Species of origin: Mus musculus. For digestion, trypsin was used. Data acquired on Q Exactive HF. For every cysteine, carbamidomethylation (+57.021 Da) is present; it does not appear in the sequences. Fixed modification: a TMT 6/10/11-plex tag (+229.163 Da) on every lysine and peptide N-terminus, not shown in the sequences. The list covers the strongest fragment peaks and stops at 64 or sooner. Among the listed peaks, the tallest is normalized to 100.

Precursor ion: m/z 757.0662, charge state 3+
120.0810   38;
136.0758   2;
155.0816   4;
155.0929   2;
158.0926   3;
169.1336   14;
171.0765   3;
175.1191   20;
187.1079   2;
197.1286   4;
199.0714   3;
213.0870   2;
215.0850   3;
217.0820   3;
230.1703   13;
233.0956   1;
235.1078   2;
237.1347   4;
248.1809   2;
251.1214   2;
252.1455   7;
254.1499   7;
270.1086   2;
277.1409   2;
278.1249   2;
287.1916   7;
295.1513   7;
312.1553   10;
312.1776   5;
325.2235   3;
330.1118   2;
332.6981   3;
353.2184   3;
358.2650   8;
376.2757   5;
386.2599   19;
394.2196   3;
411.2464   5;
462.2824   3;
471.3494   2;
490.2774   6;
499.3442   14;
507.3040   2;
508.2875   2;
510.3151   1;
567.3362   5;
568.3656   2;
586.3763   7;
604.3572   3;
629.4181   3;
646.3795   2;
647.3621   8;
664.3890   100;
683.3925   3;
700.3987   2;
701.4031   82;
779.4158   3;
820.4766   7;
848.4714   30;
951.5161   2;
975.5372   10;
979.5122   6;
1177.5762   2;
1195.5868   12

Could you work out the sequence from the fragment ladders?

The precursor appears at m/z 757.0662 with charge 3+; its neutral mass is 2268.177 Da.

From a start of water plus a proton (19.018), the y ions read from the C-terminal end:
y1 175.1191: +156.1013 = R
y2 312.1776: +137.0585 = H
y3 411.2464: +99.0688 = V
y4 510.3151: +99.0687 = V
y5 567.3362: +57.0211 = G
y6 664.3890: +97.0528 = P
y7 779.4158: +115.0268 = D
y9 975.5372: +196.1214 = possibly P + V
Difference between MH+ and the last y ion: 1293.65 = an unassigned stretch

Beginning at a proton (1.007), read the b ions from the N-terminus:
b1 287.1916: +286.1843 = G with the terminal +229.16
b2 386.2599: +99.0683 = V
b3 499.3442: +113.0843 = L/I
b4 586.3763: +87.0321 = S
b5 701.4031: +115.0268 = D
b6 848.4714: +147.0683 = F
b7 979.5122: +131.0408 = M
b9 1195.5868: +216.0746 = possibly D + T, or E + S

From b 1195.5868, y 975.5372 and the neutral mass: 99.07 = V

Result: GVLSDFM[216.0746]V[196.1214]DPGVVHR, incomplete where a mass is shown. I and L are not distinguished.

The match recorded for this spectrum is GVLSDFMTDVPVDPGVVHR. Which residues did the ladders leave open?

TD accounts for the 216.0746 gap (calc. 216.075).
PV accounts for the 196.1214 gap (calc. 196.121).
Its calculated mass is 2268.178 Da, and the precursor gives 2268.177.

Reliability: 0.99
Peak identities:
120.0810 → immonium F
155.0816 → PG internal
158.0926 → y1-NH3
169.1336 → VP-CO internal
175.1191 → y1
197.1286 → VP internal
199.0714 → TD-H2O internal
213.0870 → DP internal
215.0850 → MT-H2O internal
217.0820 → TD internal
230.1703 → whole tag
233.0956 → MT internal
237.1347 → VH internal
254.1499 → PGV internal
270.1086 → DPG internal
287.1916 → b1
295.1513 → y2-NH3
312.1553 → DVP internal
312.1776 → y2
332.6981 → y6 2+
353.2184 → PGVV internal
358.2650 → a2
386.2599 → b2
394.2196 → y3-NH3
411.2464 → y3
471.3494 → a3
490.2774 → PGVVH internal
499.3442 → b3
510.3151 → y4
567.3362 → y5
568.3656 → b4-H2O
586.3763 → b4
647.3621 → y6-NH3
664.3890 → y6
683.3925 → b5-H2O
701.4031 → b5
779.4158 → y7
820.4766 → a6
848.4714 → b6
951.5161 → a7
975.5372 → y9
979.5122 → b7
1177.5762 → b9-H2O
1195.5868 → b9